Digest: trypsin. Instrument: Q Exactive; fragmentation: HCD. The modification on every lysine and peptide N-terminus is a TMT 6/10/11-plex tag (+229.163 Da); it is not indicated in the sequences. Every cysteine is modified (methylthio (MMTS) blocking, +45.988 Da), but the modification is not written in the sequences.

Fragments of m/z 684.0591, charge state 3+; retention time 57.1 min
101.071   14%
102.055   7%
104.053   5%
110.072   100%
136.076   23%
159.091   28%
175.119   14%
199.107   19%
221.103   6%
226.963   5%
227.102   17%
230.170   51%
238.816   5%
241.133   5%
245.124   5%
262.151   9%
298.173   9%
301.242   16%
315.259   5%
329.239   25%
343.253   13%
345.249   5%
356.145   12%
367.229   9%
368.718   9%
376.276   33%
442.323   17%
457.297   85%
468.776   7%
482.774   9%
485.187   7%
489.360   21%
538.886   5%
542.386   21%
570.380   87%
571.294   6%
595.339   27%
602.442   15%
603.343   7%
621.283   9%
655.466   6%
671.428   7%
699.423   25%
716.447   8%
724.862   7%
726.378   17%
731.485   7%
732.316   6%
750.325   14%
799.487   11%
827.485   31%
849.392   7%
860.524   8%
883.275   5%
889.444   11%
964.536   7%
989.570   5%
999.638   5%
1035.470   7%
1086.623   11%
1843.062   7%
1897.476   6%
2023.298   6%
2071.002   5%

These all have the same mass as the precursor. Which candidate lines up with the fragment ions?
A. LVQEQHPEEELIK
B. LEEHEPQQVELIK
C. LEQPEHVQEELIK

A
b and y ions matched: 15 for A, 6 for B and 7 for C.

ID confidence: confident
Peak labels: 101.071 imm(Q), 102.055 imm(E), 110.072 imm(H), 199.107 PE-28 internal, 227.102 PE internal, 230.170 cleaved tag, 315.259 a1, 343.253 b1, 356.145 PEE internal, 376.276 y1, 442.323 b2, 482.774 b6^2+, 485.187 PEEE internal, 489.360 y2, 542.386 a3, 570.380 b3, 602.442 y3, 603.343 y8-18^2+, 671.428 a4, 699.423 b4, 724.862 b10^2+, 731.485 y4, 799.487 a5, 827.485 b5, 860.524 y5, 964.536 b6, 989.570 y6, 1086.623 y7